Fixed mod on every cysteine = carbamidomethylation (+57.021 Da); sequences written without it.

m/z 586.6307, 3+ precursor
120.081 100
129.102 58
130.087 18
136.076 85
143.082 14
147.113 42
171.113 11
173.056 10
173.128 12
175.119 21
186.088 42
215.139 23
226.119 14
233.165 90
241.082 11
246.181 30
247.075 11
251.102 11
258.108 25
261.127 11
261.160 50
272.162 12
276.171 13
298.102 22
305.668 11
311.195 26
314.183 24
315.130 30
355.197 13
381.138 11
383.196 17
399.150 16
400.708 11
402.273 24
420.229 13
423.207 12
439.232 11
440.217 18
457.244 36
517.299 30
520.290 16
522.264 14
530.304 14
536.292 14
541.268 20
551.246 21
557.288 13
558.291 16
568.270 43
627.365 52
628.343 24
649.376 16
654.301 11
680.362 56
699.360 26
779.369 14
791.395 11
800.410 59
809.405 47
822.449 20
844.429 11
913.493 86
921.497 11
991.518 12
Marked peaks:
- y1, 147.113
- y2, 246.181
- y3++, 173.128
- y4, 402.273
- y5, 517.299
- y6, 680.362
- y7, 809.405
- b2, 276.171
- b3, 423.207
- b4, 536.292
- b5, 649.376
- y1-H2O, 129.102
- y1-NH3, 130.087
- y7-H2O, 791.395
- internal GQE, 315.130
- immonium F, 120.081
- immonium Y, 136.076
Candidate: FKM[+15.9949]LIDGQEYDGVVK
Estimated confidence: 0.99
Calculated monoisotopic mass: 1756.8706 Da; Intensity explained: 36%; From protein: Inter-alpha-trypsin inhibitor heavy chain 3b, tandem duplicate 1 (LOC127372346, A0A8P4KPX1); Neutral mass: 1756.870 Da; Residues whose order the peaks leave open: F1-K2, D6-Q8

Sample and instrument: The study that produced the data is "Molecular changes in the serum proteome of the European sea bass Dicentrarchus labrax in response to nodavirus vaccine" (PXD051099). Species sampled: Dicentrarchus labrax. Sample details: material: blood serum. The enzyme used for digestion was trypsin. Data were collected on Orbitrap Exploris 480.